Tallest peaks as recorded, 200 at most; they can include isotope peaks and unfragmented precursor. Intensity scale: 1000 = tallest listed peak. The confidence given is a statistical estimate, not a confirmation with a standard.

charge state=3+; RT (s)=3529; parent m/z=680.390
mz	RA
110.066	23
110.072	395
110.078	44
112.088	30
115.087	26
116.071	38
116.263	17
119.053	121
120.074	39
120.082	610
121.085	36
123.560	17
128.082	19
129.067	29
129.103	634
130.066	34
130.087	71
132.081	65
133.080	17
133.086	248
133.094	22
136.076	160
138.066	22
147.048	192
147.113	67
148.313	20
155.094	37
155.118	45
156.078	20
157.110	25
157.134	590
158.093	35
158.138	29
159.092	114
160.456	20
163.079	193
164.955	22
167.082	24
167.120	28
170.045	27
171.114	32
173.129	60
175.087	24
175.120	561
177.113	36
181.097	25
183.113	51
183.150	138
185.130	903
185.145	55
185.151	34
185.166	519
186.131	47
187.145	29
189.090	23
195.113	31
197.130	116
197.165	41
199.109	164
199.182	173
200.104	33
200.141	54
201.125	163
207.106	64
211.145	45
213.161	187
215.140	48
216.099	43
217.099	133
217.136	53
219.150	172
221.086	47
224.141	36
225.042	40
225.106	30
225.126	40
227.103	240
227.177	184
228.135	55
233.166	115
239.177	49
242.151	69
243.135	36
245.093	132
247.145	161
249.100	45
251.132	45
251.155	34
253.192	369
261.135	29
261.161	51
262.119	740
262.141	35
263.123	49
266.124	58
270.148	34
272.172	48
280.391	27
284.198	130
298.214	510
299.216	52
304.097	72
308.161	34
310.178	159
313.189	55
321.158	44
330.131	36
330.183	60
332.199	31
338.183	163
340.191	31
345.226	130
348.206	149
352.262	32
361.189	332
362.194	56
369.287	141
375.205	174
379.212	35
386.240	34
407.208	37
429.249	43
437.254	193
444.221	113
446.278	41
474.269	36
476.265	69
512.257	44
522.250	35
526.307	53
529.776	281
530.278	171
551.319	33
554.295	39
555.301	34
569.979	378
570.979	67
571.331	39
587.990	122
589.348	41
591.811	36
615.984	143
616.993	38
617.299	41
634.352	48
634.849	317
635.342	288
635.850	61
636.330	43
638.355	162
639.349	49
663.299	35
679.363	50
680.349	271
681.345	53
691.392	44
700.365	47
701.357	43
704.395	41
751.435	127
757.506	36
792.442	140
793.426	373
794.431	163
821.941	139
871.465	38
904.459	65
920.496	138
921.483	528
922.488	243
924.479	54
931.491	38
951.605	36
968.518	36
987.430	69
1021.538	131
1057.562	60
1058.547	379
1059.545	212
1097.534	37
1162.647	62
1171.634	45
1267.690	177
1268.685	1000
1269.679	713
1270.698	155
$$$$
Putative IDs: {"LALVFNIPLHQINQ(deam)VYR": "55%", "LALVFNIPLHQIN(deam)QVYR": "30%", "LALVFNIPLHQ(deam)INQVYR": "15%"}
Positional isomers that this scan does not fully resolve.
Source protein: Upstream-binding protein 1 (UBP1, Q9NZI7); Protein positions: 482-498; Protein's organism: Homo sapiens
Peaks accounted for (best match):
110.072: H immonium
112.088: R-17 immonium
120.082: F immonium
121.085: F immonium M+1
136.076: Y immonium
157.110: y1-18
157.134: a2
158.093: y1-17
158.138: a2 M+1
167.120: b2-18
175.120: y1
183.150: int IP-28
185.130: b2
185.166: int LV-28
200.141: int NI-28
211.145: int IP
213.161: int LV
219.150: int VF-28
228.135: int NI
242.151: int QI
247.145: int VF
262.119: int FN
263.123: int FN M+1
266.124: int HQ
284.198: int ALV
298.214: b3
299.216: b3 M+1
321.158: y2-17
338.183: y2
348.206: int PLH
361.189: int VFN
362.194: int VFN M+1
375.205: int FNI
379.212: int LHQ
437.254: y3
476.265: int PLHQ
529.776: y8(2+)
530.278: y8(2+) M+1
589.348: int PLHQI
634.849: y10(2+)
691.392: y11(2+)
793.426: y6
794.431: y6 M+1
821.941: y13(2+)
904.459: y7-17
921.483: y7
922.488: y7 M+1
1058.547: y8
1059.545: y8 M+1
1171.634: y9
1268.685: y10
1269.679: y10 M+1

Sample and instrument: Origin (species): Homo sapiens. Proteins were subjected to digestion with trypsin. The data were collected using HCD fragmentation.